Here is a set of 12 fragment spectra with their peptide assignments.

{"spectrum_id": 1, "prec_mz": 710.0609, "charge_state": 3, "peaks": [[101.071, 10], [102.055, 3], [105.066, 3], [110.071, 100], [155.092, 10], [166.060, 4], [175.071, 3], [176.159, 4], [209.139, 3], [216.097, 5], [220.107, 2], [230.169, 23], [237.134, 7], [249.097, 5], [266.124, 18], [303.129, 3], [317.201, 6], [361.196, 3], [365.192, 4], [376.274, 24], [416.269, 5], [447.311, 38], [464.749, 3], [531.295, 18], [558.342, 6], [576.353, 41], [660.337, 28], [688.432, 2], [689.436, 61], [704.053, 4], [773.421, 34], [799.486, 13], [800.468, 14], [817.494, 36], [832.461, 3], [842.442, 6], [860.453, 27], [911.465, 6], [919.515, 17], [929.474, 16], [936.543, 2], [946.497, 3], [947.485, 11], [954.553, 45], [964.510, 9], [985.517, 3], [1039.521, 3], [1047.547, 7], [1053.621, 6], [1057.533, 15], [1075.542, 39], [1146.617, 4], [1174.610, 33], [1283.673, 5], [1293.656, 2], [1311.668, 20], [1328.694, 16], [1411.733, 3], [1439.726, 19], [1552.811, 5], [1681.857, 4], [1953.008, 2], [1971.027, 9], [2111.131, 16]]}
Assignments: 376.27 = y1, 447.31 = y2, 576.35 = y3, 689.44 = y4, 817.49 = y5, 954.55 = y6, 1053.62 = y7, 317.20 = b1, 416.27 = b2, 531.30 = b3, 660.34 = b4, 773.42 = b5, 860.45 = b6, 947.49 = b7, 1075.54 = b8, 1174.61 = b9, 1311.67 = b10, 1439.73 = b11, 1552.81 = b12, 1681.86 = b13, 558.34 = y3-H2O, 799.49 = y5-H2O, 800.47 = y5-NH3, 936.54 = y6-H2O, 842.44 = b6-H2O, 929.47 = b7-H2O, 1057.53 = b8-H2O, 1293.66 = b10-H2O, 832.46 = a6, 1047.55 = a8, 1146.62 = a9, 1283.67 = a10, 1411.73 = a11, 704.05 = precursor-H2O^3+, 175.07 = int SS, 209.14 = int VH-CO, 216.10 = int SQ, 237.13 = int VH, 266.12 = int HQ, 303.13 = int SSQ, 365.19 = int QVH, 101.07 = Q immonium, 102.06 = E immonium, 110.07 = H immonium, 230.17 = cleaved tag
Peptide: [TMT6plex]-SVDELSSQVHQLEAK[TMT6plex], 0.99

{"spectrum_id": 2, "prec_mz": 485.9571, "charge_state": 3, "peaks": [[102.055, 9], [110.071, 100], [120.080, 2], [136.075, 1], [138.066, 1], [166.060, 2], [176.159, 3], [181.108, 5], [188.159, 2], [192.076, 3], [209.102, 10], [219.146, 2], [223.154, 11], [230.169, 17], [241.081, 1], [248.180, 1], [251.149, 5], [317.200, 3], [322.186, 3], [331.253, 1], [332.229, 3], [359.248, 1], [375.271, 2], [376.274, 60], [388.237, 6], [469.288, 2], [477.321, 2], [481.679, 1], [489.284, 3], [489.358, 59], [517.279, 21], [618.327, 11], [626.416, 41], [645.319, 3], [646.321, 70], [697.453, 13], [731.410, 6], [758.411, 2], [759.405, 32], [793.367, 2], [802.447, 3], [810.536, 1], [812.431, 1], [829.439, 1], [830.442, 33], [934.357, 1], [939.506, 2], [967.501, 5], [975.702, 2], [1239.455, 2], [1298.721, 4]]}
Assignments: 376.27 = y1, 489.36 = y2, 626.42 = y3, 697.45 = y4, 810.54 = y5, 317.20 = b1, 388.24 = b2, 517.28 = b3, 646.32 = b4, 759.41 = b5, 830.44 = b6, 967.50 = b7, 359.25 = y1-NH3, 812.43 = b6-H2O, 489.28 = a3, 618.33 = a4, 731.41 = a5, 802.45 = a6, 939.51 = a7, 181.11 = int AH-CO, 209.10 = int AH, 223.15 = int HI-CO, 251.15 = int HI, 322.19 = int IAH, 102.06 = E immonium, 110.07 = H immonium, 230.17 = cleaved tag
Peptide: [TMT6plex]-SAEEIAHIK[TMT6plex], 0.99

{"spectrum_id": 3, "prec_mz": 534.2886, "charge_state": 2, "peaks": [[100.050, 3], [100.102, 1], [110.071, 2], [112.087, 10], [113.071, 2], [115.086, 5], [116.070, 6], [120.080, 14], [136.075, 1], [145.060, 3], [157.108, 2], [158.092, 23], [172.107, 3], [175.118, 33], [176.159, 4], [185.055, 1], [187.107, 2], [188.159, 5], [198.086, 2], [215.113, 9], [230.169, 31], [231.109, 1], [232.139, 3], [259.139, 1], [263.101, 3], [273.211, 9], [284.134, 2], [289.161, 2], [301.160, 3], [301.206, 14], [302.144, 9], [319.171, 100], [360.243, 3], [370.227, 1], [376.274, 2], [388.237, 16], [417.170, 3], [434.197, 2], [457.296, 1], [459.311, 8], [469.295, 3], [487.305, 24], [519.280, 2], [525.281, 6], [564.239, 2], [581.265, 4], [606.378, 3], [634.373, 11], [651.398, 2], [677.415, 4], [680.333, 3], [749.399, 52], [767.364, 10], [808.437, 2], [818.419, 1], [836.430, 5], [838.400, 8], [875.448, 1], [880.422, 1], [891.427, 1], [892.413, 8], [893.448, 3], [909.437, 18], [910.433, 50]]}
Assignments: 175.12 = y1, 232.14 = y2, 319.17 = y3, 434.20 = y4, 581.27 = y5, 680.33 = y6, 767.36 = y7, 301.21 = b1, 388.24 = b2, 487.31 = b3, 634.37 = b4, 749.40 = b5, 836.43 = b6, 893.45 = b7, 157.11 = y1-H2O, 158.09 = y1-NH3, 215.11 = y2-NH3, 301.16 = y3-H2O, 302.14 = y3-NH3, 417.17 = y4-NH3, 564.24 = y5-NH3, 370.23 = b2-H2O, 469.30 = b3-H2O, 818.42 = b6-H2O, 875.45 = b7-H2O, 273.21 = a1, 360.24 = a2, 459.31 = a3, 606.38 = a4, 808.44 = a6, 525.28 = precursor-H2O^2+, 145.06 = int SG, 187.11 = int SV, 263.10 = int FD, 112.09 = R-NH3 immonium, 120.08 = F immonium, 230.17 = cleaved tag
Peptide: [TMT6plex]-ASVFDSGR, 0.99

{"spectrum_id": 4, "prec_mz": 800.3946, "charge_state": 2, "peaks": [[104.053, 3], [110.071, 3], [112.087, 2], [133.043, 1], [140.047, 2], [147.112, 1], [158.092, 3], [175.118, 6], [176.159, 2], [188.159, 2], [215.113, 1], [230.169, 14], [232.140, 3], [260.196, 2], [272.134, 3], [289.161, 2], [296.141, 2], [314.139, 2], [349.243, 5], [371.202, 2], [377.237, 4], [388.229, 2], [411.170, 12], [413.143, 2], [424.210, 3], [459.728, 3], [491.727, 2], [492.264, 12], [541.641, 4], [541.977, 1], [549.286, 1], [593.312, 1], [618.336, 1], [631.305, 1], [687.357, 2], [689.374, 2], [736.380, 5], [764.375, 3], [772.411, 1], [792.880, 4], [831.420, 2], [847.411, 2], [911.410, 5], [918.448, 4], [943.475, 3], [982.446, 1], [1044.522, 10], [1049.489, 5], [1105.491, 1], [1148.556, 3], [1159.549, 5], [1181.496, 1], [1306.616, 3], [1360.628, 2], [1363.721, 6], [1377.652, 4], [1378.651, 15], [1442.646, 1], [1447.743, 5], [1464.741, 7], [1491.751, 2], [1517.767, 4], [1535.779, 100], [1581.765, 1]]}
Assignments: 175.12 = y1, 232.14 = y2, 289.16 = y3, 388.23 = y4, 618.34 = y6, 689.37 = y7, 377.24 = b1, 492.26 = b2, 593.31 = b3, 764.38 = b5, 911.41 = b6, 982.45 = b7, 158.09 = y1-NH3, 215.11 = y2-NH3, 272.13 = y3-NH3, 371.20 = y4-NH3, 772.41 = y8-CH4SO, 943.48 = y10-CH4SO, 1044.52 = y11-CH4SO, 1159.55 = y12-CH4SO, 847.41 = b6-CH4SO, 918.45 = b7-CH4SO, 1049.49 = b8-CH4SO, 1148.56 = b9-CH4SO, 349.24 = a1, 736.38 = a5, 104.05 = M immonium, 112.09 = R-NH3 immonium, 230.17 = cleaved tag
Peptide: [TMT6plex]-FDTGNM[Oxidation]AMVVGGR, 0.99

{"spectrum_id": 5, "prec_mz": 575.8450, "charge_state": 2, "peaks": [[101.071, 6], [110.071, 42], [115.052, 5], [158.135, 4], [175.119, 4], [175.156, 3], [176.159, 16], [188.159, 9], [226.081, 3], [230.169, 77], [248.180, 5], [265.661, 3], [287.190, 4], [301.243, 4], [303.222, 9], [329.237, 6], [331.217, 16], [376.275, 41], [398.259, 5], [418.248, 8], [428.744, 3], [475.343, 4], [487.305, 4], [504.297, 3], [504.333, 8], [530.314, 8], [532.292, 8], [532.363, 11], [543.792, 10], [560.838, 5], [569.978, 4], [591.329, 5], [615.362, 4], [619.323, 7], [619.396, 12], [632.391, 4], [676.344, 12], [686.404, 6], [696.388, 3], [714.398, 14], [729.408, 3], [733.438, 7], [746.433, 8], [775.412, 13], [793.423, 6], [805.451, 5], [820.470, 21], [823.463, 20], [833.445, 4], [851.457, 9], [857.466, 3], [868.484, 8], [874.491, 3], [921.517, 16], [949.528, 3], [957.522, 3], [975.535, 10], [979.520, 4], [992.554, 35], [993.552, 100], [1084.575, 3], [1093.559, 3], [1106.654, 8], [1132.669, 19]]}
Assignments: 376.28 = y1, 475.34 = y2, 532.36 = y3, 619.40 = y4, 733.44 = y5, 820.47 = y6, 331.22 = b1, 418.25 = b2, 532.29 = b3, 619.32 = b4, 676.34 = b5, 775.41 = b6, 303.22 = a1, 504.30 = a3, 591.33 = a4, 230.17 = cleaved tag
Peptide: [TMT6plex]-TSNSGVK[TMT6plex], 0.99

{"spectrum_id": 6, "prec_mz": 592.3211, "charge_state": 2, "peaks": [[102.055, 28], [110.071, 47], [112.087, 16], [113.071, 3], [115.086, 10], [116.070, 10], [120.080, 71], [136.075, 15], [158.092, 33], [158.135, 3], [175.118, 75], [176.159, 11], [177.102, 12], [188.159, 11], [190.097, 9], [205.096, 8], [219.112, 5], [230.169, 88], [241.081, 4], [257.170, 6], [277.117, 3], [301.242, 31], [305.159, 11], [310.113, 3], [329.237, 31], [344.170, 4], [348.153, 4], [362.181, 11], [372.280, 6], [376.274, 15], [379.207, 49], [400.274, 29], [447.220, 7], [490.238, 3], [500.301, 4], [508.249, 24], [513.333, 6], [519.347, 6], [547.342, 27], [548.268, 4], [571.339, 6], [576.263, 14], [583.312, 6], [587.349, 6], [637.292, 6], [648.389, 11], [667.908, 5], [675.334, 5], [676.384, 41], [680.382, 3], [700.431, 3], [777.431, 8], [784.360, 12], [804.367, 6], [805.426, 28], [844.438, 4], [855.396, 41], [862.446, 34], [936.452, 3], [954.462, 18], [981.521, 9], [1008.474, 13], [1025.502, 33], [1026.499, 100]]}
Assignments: 175.12 = y1, 379.21 = y3, 508.25 = y4, 637.29 = y5, 784.36 = y6, 855.40 = y7, 329.24 = b1, 400.27 = b2, 547.34 = b3, 676.38 = b4, 805.43 = b5, 862.45 = b6, 158.09 = y1-NH3, 305.16 = y2-NH3, 362.18 = y3-NH3, 490.24 = y4-H2O, 844.44 = b6-H2O, 301.24 = a1, 372.28 = a2, 519.35 = a3, 648.39 = a4, 777.43 = a5, 583.31 = precursor-H2O^2+, 177.10 = int GF-CO, 205.10 = int GF, 219.11 = int AF, 277.12 = int FE, 348.15 = int AFE, 102.06 = E immonium, 112.09 = R-NH3 immonium, 120.08 = F immonium, 230.17 = cleaved tag
Peptide: [TMT6plex]-VAFEEGFR, 0.99

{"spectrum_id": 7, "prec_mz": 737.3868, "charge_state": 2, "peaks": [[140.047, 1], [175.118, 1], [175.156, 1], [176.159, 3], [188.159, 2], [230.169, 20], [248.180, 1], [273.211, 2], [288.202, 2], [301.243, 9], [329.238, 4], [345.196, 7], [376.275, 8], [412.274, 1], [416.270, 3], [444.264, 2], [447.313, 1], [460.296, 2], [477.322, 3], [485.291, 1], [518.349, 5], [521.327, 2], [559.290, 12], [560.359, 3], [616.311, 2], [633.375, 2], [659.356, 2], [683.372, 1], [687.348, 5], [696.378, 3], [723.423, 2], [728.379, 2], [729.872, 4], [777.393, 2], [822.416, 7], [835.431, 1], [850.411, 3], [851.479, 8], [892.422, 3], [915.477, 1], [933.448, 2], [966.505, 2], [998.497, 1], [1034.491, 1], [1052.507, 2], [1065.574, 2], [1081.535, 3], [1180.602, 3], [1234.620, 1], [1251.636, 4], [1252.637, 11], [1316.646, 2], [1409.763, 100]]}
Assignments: 376.28 = y1, 447.31 = y2, 518.35 = y3, 633.38 = y4, 835.43 = y6, 998.50 = y7, 329.24 = b1, 1081.54 = y8-CH4SO, 412.27 = b2-CH4SO, 777.39 = b5-CH4SO, 892.42 = b6-CH4SO, 1034.49 = b8-CH4SO, 301.24 = a1, 728.38 = precursor-H2O^2+, 230.17 = cleaved tag
Peptide: [TMT6plex]-VM[Oxidation]YSDDAAK[TMT6plex], 0.90
Likely also present: [TMT6plex]-DVDGAYM[Oxidation]TK[TMT6plex]/2 at m/z 737.39, with 444.26 = b2, 477.32 = y2, 559.29 = b3, 616.31 = b4, 687.35 = b5, 850.41 = b6, 915.48 = y6

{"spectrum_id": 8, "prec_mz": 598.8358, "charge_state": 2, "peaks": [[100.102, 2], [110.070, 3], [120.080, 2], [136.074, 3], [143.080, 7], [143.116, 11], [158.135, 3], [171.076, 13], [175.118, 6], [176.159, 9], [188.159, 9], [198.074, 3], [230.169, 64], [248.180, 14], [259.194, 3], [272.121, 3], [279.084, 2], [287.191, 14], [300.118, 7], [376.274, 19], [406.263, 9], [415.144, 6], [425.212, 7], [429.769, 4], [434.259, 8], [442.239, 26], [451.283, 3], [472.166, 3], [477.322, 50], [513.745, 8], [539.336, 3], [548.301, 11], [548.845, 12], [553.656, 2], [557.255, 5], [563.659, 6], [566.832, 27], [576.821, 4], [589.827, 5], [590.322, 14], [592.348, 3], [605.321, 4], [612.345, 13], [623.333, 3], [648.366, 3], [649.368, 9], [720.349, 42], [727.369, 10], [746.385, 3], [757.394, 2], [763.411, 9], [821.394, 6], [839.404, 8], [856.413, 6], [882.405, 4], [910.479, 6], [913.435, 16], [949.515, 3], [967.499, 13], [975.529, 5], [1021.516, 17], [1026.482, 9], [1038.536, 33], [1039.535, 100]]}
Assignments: 376.27 = y1, 477.32 = y2, 592.35 = y3, 649.37 = y4, 763.41 = y5, 910.48 = y6, 287.19 = b1, 434.26 = b2, 548.30 = b3, 605.32 = b4, 720.35 = b5, 821.39 = b6, 746.39 = y5-NH3, 259.19 = a1, 406.26 = a2, 589.83 = precursor-H2O^2+, 590.32 = precursor-NH3^2+, 120.08 = F immonium, 230.17 = cleaved tag
Peptide: [TMT6plex]-GFNGDTK[TMT6plex], 0.99

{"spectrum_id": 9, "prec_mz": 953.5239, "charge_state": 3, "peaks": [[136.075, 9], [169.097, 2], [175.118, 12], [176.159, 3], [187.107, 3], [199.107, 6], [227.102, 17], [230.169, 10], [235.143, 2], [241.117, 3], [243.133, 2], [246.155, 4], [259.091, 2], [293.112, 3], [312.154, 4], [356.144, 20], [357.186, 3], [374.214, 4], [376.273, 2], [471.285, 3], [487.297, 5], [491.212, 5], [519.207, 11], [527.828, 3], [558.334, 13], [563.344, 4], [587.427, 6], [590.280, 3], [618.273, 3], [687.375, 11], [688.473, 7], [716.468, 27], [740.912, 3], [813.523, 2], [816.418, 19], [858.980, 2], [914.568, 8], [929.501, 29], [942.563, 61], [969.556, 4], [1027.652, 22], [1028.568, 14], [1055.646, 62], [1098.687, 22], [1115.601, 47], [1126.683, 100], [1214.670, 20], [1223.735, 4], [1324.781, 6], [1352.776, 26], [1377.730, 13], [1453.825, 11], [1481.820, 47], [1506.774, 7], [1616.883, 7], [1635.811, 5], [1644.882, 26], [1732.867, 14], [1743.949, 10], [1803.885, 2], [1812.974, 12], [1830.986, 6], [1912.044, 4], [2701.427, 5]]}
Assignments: 175.12 = y1, 246.16 = y2, 374.21 = y3, 487.30 = y4, 558.33 = y5, 687.38 = y6, 816.42 = y7, 929.50 = y8, 1028.57 = y9, 1115.60 = y10, 1214.67 = y11, 1377.73 = y12, 1506.77 = y13, 1635.81 = y14, 1732.87 = y15, 587.43 = b1, 716.47 = b2, 813.52 = b3, 942.56 = b4, 1055.65 = b5, 1126.68 = b6, 1223.74 = b7, 1352.78 = b8, 1481.82 = b9, 1644.88 = b10, 1743.95 = b11, 1830.99 = b12, 357.19 = y3-NH3, 1812.97 = b12-H2O, 1912.04 = b13-H2O, 688.47 = a2, 914.57 = a4, 1027.65 = a5, 1098.69 = a6, 1324.78 = a8, 1453.83 = a9, 1616.88 = a10, 169.10 = int AP, 187.11 = int VS, 199.11 = int EP-CO, 227.10 = int EP, 243.13 = int EL, 259.09 = int EE, 293.11 = int EY, 356.14 = int EPE, 519.21 = int PEEY, 618.27 = int PEEYV, 136.08 = Y immonium, 230.17 = cleaved tag
Peptide: [TMT6plex]-K[TMT6plex]EPELAPEEYVSVLEEAIQAR, 0.99

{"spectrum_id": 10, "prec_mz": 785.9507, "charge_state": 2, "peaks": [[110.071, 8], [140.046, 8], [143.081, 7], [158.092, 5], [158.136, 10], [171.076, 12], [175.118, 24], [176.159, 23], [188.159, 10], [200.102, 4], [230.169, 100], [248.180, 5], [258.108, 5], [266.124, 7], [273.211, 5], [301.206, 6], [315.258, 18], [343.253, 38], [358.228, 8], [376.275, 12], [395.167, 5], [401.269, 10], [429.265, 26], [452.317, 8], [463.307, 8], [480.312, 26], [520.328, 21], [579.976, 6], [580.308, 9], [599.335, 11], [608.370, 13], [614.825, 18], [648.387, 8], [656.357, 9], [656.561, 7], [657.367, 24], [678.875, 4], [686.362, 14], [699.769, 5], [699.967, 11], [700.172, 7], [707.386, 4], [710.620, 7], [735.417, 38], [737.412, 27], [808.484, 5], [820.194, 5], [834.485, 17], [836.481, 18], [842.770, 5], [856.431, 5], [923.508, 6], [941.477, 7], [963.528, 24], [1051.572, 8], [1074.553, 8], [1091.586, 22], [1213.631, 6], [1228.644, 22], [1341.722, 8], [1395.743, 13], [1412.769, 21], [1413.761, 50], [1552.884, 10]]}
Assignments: 376.28 = y1, 463.31 = y2, 520.33 = y3, 648.39 = y4, 735.42 = y5, 834.49 = y6, 963.53 = y7, 1091.59 = y8, 1228.64 = y9, 614.83 = y9^2+, 343.25 = b1, 480.31 = b2, 608.37 = b3, 737.41 = b4, 836.48 = b5, 923.51 = b6, 1051.57 = b7, 1074.55 = y8-NH3, 315.26 = a1, 452.32 = a2, 808.48 = a5, 258.11 = int QE, 266.12 = int HQ, 395.17 = int HQE, 110.07 = H immonium, 230.17 = cleaved tag
Peptide: [TMT6plex]-LHQEVSQGSK[TMT6plex], 0.99

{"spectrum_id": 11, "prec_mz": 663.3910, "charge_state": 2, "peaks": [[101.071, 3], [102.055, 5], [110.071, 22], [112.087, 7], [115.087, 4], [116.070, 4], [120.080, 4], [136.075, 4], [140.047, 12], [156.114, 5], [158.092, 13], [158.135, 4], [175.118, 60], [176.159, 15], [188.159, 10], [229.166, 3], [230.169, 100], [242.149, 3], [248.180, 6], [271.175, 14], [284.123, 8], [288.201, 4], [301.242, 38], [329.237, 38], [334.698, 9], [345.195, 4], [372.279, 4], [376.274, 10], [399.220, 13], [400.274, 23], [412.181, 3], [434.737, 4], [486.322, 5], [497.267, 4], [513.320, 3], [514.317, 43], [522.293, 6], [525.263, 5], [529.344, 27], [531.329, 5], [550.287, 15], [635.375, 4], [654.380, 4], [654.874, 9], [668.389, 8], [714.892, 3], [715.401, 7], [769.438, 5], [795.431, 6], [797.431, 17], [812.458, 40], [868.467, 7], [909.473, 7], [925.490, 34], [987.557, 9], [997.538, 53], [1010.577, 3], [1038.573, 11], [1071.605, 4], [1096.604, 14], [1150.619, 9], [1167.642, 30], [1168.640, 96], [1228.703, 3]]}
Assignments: 175.12 = y1, 288.20 = y2, 529.34 = y5, 715.40 = y7, 812.46 = y8, 997.54 = y10, 329.24 = b1, 400.27 = b2, 514.32 = b3, 668.39 = b5, 797.43 = b6, 868.47 = b7, 925.49 = b8, 1038.57 = b9, 158.09 = y1-NH3, 271.18 = y2-NH3, 795.43 = y8-NH3, 909.47 = y9-NH3, 301.24 = a1, 372.28 = a2, 486.32 = a3, 769.44 = a6, 1010.58 = a9, 654.38 = precursor-H2O^2+, 654.87 = precursor-NH3^2+, 242.15 = int AGI, 284.12 = int PGE, 412.18 = int PGEAG, 525.26 = int PGEAGI, 102.06 = E immonium, 112.09 = R-NH3 immonium, 230.17 = cleaved tag
Peptide: [TMT6plex]-VANPGEAGILR, 0.99

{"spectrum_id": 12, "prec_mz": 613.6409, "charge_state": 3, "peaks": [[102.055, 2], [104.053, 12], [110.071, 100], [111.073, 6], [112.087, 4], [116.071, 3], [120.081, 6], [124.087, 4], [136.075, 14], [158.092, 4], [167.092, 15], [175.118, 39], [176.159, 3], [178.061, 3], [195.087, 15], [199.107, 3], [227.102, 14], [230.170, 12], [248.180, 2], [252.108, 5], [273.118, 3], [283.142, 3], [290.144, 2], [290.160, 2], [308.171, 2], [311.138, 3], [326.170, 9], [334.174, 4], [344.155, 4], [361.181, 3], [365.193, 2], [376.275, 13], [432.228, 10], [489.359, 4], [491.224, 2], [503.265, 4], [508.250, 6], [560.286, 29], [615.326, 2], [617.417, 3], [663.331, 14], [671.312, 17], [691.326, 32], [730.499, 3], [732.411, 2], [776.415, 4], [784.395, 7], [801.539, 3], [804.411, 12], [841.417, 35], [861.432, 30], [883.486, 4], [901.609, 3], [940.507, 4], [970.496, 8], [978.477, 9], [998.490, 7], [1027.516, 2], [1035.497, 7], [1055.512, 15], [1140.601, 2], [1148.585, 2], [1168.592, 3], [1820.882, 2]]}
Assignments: 175.12 = y1, 290.14 = y2, 361.18 = y3, 508.25 = y4, 671.31 = y5, 784.40 = y6, 841.42 = y7, 978.48 = y8, 1035.50 = y9, 1148.59 = y10, 432.23 = b2, 503.27 = b3, 560.29 = b4, 691.33 = b5, 804.41 = b6, 861.43 = b7, 998.49 = b8, 1055.51 = b9, 1168.59 = b10, 158.09 = y1-NH3, 273.12 = y2-NH3, 344.16 = y3-NH3, 491.22 = y4-NH3, 663.33 = a5, 776.42 = a6, 970.50 = a8, 1027.52 = a9, 1140.60 = a10, 167.09 = int GH-CO, 195.09 = int GH, 252.11 = int GHG, 283.14 = int YF-CO, 308.17 = int LGH, 311.14 = int YF, 334.17 = int GIY, 365.19 = int LGHG, 104.05 = M immonium, 110.07 = H immonium, 112.09 = R-NH3 immonium, 120.08 = F immonium, 136.08 = Y immonium, 230.17 = cleaved tag, 111.07 = H immonium M+1
Peptide: [TMT6plex]-SDAGMLGHGIYFADR, 0.99

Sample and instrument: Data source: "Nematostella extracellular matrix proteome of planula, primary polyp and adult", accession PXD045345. organism=Nematostella vectensis. The digestion used trypsin. Run on Q Exactive.